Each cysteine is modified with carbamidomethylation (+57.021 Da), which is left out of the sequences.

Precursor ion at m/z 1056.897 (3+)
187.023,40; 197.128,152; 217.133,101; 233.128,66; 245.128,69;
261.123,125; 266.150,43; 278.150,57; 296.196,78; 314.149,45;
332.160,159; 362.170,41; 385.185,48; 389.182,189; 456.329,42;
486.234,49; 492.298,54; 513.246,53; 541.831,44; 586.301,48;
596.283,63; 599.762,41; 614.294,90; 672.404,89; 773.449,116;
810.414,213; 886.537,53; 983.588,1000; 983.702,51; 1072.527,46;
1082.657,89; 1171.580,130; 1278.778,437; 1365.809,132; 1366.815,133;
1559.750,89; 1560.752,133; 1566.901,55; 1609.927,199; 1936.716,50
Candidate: TPWTGAPVPYTPYQPFSPVVPITPTVVTR
Confidence: fairly confident
Theoretical neutral mass: 3167.6696 Da
Intensity explained: 91%
Bond coverage: 13 of 28
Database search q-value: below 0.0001
Protein: Uncharacterized protein (CTHT_0041160, G0SA65)
Protein positions: 506-534
Species: Chaetomium thermophilum
Neutral mass: 3167.669 Da
Stretches of unproven order: T1-W3, G5-A6, P7-V8, P9-T11, P12-Q14, P15-F16, P18-V19, P24-R29
Fragment annotation: 983.59: y9; 1278.78: y12; 810.41: b8; 1609.93: y15; 389.18: int. PYQ; 332.16: int. PFS; 197.13: int. PV; 1560.75: b14 isotope; 1366.82: y13 isotope; 1365.81: y13; 1171.58: b11; 261.12: int. PY; 773.45: y7; 217.13: int. PF-CO; 614.29: b6; 1559.75: b14; 672.40: y6; 1082.66: y10; 296.20: int. PVV; 245.13: int. PF; 233.13: int. PY-CO; 596.28: b6-H2O; 492.30: y9 2+; 513.25: int. PWTGA; 886.54: y8; 486.23: b4; 385.19: b3; 586.30: a6; 314.15: int. PFS-H2O; 541.83: y10 2+; 362.17: int. PYT

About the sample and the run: Sample origin: Thermochaetoides thermophila. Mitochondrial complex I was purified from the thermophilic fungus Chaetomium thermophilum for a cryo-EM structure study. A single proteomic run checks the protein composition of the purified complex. Experimental condition: material: purified mitochondrial complex I. Cleaved with trypsin. Fragmentation: HCD; instrument: Orbitrap Fusion Lumos.